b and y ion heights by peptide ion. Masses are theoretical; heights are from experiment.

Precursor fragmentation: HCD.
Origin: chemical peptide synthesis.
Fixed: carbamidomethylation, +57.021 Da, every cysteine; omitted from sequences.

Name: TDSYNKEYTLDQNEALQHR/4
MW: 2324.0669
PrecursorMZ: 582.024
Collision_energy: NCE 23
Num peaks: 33
175.119 2 y1+
217.082 30 b2+
277.164 1 y4++
304.114 3 b3+
312.178 3 y2+
312.682 1 y5++
408.542 2 y10+++
419.682 3 b7++
434.225 3 y7++
440.236 5 y3+
442.225 3 y11+++
496.579 1 y12+++
498.254 7 y8++
501.214 1 b8++
551.738 3 b9++
553.320 6 y4+
555.768 24 y9++
612.310 26 y10++
620.306 6 y15+++
624.358 8 y5+
662.834 27 y11++
665.794 1 b11++
674.661 11 y16+++
703.671 100 y17+++
709.315 1 b6+
742.014 19 y18+++
744.365 11 y12++
753.400 2 y6+
808.887 2 y13++
838.358 7 b7+
851.366 1 b14++
1001.421 3 b8+
1102.469 2 b9+

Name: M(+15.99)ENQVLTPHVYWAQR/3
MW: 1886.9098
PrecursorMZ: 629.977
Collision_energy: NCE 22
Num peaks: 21
175.119 3 y1+
277.085 30 b2+
374.215 2 y3+
391.128 8 b3+
480.246 25 y7++
519.187 11 b4+
528.772 57 y8++
533.753 8 b9++
560.294 2 y4+
579.296 100 y9++
583.287 6 b10++
635.838 67 y10++
685.372 49 y11++
723.357 19 y5+
731.339 16 b6+
749.402 27 y12++
806.423 90 y13++
822.426 8 y6+
832.387 3 b7+
870.944 11 y14++
1056.537 8 y8+

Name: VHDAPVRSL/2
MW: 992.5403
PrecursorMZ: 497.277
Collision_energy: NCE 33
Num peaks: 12
110.071 21 Imm-H
219.134 1 y2+
237.135 52 b2+
352.162 17 b3+
375.235 2 y3+
423.199 4 b4+
447.743 86 y8++
474.303 1 y4+
571.356 32 y5+
642.393 71 y6+
757.420 100 y7+
894.479 3 y8+